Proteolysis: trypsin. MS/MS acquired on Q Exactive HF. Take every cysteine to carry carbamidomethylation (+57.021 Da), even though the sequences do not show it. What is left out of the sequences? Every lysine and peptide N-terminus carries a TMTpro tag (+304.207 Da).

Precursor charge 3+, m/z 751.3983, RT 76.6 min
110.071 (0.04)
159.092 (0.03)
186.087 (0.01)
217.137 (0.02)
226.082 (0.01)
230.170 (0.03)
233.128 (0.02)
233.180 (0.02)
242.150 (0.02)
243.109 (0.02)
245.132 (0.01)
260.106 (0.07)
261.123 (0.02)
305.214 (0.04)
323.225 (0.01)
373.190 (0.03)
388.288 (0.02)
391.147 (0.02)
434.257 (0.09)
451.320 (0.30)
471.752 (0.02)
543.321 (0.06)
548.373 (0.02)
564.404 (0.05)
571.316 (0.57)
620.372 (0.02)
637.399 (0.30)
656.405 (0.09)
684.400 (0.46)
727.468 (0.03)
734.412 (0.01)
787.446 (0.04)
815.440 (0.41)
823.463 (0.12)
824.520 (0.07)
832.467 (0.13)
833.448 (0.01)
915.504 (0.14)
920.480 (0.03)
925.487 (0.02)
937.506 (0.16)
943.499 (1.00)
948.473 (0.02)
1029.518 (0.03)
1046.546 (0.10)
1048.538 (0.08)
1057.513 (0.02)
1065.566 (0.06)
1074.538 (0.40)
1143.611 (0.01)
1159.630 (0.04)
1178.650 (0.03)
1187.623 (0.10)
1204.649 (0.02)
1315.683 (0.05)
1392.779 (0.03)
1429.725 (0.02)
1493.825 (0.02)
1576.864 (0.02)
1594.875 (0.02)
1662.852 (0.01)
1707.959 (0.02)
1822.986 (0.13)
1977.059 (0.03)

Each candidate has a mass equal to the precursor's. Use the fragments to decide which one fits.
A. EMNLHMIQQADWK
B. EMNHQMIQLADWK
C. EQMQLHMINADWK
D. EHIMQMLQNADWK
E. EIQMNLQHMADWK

D
b and y ions with a match: 5 for A, 5 for B, 7 for C, 15 for D and 6 for E.

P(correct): 99%
Fragment annotation: imm H (110.071), imm W (159.092), internal NA (186.087), internal IM-CO (217.137), internal LQ (242.150), internal QN (243.109), internal IM (245.132), internal MQ (260.106), intact tag (305.214), internal IMQ (373.190), internal MQM (391.147), b1 (434.257), y1 (451.320), a2 (543.321), b2 (571.316), y2-NH3 (620.372), y2 (637.399), a3 (656.405), b3 (684.400), y3-H2O (734.412), a4 (787.446), b4 (815.440), y4 (823.463), a5 (915.504), y5-NH3 (920.480), b5-H2O (925.487), y5 (937.506), b5 (943.499), a6 (1046.546), y6-NH3 (1048.538), b6-NH3 (1057.513), y6 (1065.566), b6 (1074.538), a7 (1159.630), y7 (1178.650), b7 (1187.623), b8 (1315.683), b9 (1429.725)